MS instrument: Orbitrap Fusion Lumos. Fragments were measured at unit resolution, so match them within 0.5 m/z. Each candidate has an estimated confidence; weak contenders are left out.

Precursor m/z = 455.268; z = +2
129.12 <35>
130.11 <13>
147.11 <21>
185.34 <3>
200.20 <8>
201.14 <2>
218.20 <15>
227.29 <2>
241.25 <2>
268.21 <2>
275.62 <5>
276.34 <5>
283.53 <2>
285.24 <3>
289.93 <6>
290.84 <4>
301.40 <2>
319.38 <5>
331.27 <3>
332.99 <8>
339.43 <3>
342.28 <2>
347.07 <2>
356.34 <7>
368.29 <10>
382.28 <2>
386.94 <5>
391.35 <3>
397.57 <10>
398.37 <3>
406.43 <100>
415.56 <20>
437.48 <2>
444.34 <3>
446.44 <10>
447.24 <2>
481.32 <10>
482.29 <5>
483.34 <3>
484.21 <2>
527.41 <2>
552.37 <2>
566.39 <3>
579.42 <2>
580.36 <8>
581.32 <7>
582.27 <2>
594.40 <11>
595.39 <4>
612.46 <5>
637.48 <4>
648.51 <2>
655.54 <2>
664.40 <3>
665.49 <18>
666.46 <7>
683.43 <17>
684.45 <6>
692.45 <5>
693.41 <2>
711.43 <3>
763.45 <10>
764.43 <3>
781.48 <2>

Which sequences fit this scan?
* KRT[Phospho]LLAK (almost certain)

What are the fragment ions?
147.11: y1
218.20: y2
331.27: y3
444.34: y4
781.48: y6
285.24: b2
579.42: b4
692.45: b5
763.45: b6
129.12: y1-H2O
200.20: y2-H2O
527.41: y5-H3PO4
683.43: y6-H3PO4
268.21: b2-NH3
368.29: b3-H3PO4
481.32: b4-H3PO4
594.40: b5-H3PO4
665.49: b6-H3PO4
406.43: prec-H3PO4^2+
446.44: prec-H2O^2+
482.29: b4-H3PO4 iso1
595.39: b5-H3PO4 iso1
666.46: b6-H3PO4 iso1
684.45: y6-H3PO4 iso1
693.41: b5 iso1

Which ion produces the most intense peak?
m/z 406.43 = prec-H3PO4^2+; the whole peptide after loss of phosphoric acid.

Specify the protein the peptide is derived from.
Excitatory amino acid transporter 1 (SLC1A3, P43003), residues 24 to 30.

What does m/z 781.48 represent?
The identity of the m/z 781.48 peak is y6: the last 6 residues (RTLLAK), charge 1+.